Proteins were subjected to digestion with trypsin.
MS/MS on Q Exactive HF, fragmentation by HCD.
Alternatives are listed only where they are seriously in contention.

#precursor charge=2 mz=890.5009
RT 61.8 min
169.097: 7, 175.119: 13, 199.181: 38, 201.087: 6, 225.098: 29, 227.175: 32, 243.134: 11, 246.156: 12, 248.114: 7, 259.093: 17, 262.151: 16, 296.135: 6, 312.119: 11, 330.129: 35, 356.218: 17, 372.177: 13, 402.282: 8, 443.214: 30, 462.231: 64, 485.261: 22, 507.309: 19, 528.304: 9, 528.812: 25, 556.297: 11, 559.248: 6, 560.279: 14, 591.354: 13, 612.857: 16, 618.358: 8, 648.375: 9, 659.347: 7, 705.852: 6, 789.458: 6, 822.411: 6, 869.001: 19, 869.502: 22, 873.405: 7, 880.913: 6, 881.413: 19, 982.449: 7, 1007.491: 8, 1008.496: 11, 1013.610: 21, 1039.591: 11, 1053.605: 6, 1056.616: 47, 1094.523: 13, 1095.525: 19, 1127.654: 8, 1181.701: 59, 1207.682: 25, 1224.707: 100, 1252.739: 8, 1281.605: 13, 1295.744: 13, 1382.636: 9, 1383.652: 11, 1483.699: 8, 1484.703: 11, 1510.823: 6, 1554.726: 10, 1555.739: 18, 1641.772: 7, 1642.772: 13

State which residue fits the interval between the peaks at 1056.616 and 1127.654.
The gap is 71.038, which matches alanine (A), residue mass 71.037.

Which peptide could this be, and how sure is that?
IIEEAPAPGIK[+43.0058]SEVRK
ID confidence: 90%

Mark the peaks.
a2 = 199.18, b2 = 227.18, internal EEA-18 = 312.12, internal EEA = 330.13, b3 = 356.22, internal IEE = 372.18, y3 = 402.28, internal IEEA = 443.21, b4 = 485.26, a5 = 528.30, y9^2 = 528.81, b5 = 556.30, y11^2 = 612.86, y5 = 618.36, y12^2 = 648.38, y6 = 789.46, y9-17 = 1039.59, y9 = 1056.62, y10 = 1127.65, y11-17 = 1207.68, y11 = 1224.71, y12 = 1295.74

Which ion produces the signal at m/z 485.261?
What appears at m/z 485.261 is b4, namely the first 4 residues (IIEE), charge 1+.

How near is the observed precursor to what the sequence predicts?
With a calculated m/z of 890.5018, the error comes to -1.0 ppm.

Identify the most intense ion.
The ion observed at m/z 1224.707 is y11. It represents the last 11 residues (PAPGIKSEVRK), charge 1+.